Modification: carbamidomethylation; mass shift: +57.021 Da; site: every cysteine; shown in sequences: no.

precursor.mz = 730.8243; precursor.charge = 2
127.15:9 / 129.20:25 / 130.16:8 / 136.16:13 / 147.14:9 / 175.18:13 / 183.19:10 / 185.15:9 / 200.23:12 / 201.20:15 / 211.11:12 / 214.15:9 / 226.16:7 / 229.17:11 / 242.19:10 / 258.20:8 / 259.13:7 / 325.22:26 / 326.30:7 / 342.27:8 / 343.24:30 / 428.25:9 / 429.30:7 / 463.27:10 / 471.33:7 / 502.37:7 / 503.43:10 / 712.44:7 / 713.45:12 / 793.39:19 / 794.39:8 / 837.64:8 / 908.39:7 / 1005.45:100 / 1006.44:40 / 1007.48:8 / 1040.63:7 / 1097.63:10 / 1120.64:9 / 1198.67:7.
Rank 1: EVNIPDTNDCQR
ID confidence: 99%
Other possibilities: none found
Mods: only the fixed ones
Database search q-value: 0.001
Source protein: Uncharacterized protein (A0A913Y8Z2)
Location: 176-187
Protein's organism: Exaiptasia diaphana
Neutral mass: 1459.634 Da
Peak annotations: 1005.45 [y8+] | 1006.44 [y8+ iso1] | 343.24 [b3+] | 325.22 [b3-H2O+] | 793.39 [y6+] | 201.20 [a2+] | 175.18 [y1+] | 211.11 [b2-H2O+] | 229.17 [b2+] | 463.27 [y3+] | 503.43 [y8++] | 428.25 [a4+] | 794.39 [y6+ iso1] | 908.39 [y7+]

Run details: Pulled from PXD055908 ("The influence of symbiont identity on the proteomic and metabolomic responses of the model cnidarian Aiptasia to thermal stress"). Biological source: Exaiptasia diaphana. Experimental condition: material: host tissue fraction (symbionts removed). Proteins were subjected to digestion with trypsin. Setup: Orbitrap Fusion Lumos, HCD. Fragments were measured at unit resolution, so match them within 0.5 m/z.